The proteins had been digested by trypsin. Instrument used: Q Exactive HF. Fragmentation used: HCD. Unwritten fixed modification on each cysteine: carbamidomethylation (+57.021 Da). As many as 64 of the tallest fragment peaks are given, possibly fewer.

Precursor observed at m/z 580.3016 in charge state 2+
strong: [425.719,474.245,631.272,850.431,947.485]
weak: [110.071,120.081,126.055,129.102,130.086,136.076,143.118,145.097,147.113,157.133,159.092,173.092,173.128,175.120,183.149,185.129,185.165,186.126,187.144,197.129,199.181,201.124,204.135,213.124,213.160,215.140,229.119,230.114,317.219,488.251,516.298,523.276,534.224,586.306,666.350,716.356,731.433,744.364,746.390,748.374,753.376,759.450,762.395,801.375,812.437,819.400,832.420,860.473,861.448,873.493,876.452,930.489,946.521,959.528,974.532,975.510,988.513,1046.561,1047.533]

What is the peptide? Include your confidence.
[Acetyl]-AVPPSYADLGK (prob. 0.99)

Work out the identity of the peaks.
474.245	y9++
850.431	y8
947.485	y9
425.719	y8++
631.272	PPSYAD internal
317.219	y3
129.102	y1-H2O
147.113	y1
753.376	y7
185.129	a2
136.076	immonium Y
201.124	DL-CO internal
213.124	b2
204.135	y2
130.086	y1-NH3
666.350	y6
1046.561	y10
534.224	PSYAD internal
229.119	DL internal
197.129	VP internal
832.420	y8-H2O
186.126	y2-H2O